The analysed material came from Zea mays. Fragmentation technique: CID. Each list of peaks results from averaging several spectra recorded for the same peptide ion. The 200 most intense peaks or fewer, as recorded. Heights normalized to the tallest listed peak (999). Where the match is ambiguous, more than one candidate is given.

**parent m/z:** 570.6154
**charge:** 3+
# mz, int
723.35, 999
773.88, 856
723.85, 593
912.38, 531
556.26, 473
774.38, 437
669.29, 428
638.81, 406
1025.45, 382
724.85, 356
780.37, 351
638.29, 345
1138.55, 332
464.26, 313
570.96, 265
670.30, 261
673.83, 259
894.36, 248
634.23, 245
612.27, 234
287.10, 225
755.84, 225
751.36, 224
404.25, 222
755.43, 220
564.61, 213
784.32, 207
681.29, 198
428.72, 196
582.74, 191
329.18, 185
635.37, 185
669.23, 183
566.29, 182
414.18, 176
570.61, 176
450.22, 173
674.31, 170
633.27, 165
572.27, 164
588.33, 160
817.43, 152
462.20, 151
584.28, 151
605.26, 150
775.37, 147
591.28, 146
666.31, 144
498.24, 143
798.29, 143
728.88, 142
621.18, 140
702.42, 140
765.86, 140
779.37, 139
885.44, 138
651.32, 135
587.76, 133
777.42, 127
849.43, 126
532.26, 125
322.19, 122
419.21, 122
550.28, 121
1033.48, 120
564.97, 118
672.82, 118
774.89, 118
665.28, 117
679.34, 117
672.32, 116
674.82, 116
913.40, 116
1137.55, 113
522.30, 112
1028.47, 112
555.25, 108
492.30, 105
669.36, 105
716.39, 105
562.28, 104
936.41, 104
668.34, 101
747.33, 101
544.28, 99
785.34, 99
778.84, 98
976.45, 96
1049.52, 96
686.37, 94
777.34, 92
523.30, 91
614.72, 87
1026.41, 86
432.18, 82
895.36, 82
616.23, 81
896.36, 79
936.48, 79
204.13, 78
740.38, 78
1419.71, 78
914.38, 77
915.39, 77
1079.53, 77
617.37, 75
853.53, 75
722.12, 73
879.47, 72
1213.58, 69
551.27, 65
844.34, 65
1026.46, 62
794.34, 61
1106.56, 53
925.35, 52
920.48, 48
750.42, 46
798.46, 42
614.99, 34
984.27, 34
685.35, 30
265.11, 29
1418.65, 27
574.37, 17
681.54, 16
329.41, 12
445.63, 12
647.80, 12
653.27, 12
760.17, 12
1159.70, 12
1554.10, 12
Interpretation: YTVAHLLQN(deam)GNMYGK
Match probability: 98%
PTMs: deamidation on N9
Share of listed intensity explained: 37%
Order not shown by the fragments: G14-K15
Explained peaks: 204.13 (y2) | 265.11 (b2) | 287.10 (internal N(deam)GN) | 322.19 (internal AHL) | 498.24 (y4) | 544.28 (a5) | 564.61 (p-H2O^3) | 570.61 (p^3) | 572.27 (b5) | 612.27 (y5) | 638.29 (y11^2) | 669.29 (y6) | 670.30 (y6 M+1) | 672.32 (b12^2) | 672.82 (b12^2 M+1) | 673.83 (y12^2) | 685.35 (b6) | 723.35 (y13^2) | 723.85 (y13^2 M+1) | 773.88 (y14^2) | 774.38 (y14^2 M+1) | 774.89 (y14^2 M+2) | 784.32 (y7) | 798.46 (b7) | 912.38 (y8) | 1025.45 (y9) | 1026.46 (y9 M+1) | 1138.55 (y10)